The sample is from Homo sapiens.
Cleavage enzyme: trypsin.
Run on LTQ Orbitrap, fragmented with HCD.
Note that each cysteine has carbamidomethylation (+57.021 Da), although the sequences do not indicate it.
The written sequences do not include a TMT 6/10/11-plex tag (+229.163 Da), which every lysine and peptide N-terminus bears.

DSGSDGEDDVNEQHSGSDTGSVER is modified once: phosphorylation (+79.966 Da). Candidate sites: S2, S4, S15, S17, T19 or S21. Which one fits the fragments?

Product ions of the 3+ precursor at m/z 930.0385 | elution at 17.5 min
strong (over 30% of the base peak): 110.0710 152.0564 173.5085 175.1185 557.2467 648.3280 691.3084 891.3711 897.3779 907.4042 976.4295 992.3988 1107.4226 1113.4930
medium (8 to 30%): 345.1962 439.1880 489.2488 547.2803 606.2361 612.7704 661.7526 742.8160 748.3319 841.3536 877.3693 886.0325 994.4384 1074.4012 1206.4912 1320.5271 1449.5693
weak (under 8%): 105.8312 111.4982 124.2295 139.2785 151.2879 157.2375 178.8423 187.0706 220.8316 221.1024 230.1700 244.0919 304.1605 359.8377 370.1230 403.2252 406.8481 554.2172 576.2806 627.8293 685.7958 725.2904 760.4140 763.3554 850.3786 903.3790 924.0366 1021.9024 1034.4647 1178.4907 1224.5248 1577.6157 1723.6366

The site is S15: DSGSDGEDDVNEQHS[Phospho]GSDTGSVER. Compatible with y8 at 850.3786 and y9 at 907.4042: S15. Not compatible: S17. Ion evidence (y6 at 648.3280, y7 at 763.3554 and y9 at 907.4042) fits S15, not T19. Evidence: y5 at 547.2803, y6 at 648.3280 and y9 at 907.4042. Fits S15. Does not fit S21.

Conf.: 98%
Ions assigned:
1107.4226  b9
897.3779  p-H3PO4^3+
976.4295  y10-H3PO4
691.3084  b5
648.3280  y6
907.4042  y9
992.3988  b8
557.2467  y11-H3PO4^2+
110.0710  imm. H
175.1185  y1
1113.4930  y11-H3PO4
1206.4912  b10
606.2361  y11^2+
877.3693  b7
748.3319  b6
1320.5271  b11
1074.4012  y10
345.1962  b1
547.2803  y5
661.7526  y12-NH3^2+
742.8160  y14-H3PO4^2+
1449.5693  b12
489.2488  b3
763.3554  y7
1021.9024  b18-H3PO4^2+
850.3786  y8
576.2806  b4
685.7958  y13-H3PO4^2+
230.1700  intact tag
304.1605  y2
924.0366  p-H2O^3+
187.0706  int(GE)
244.0919  int(NE)
403.2252  y3
1178.4907  a10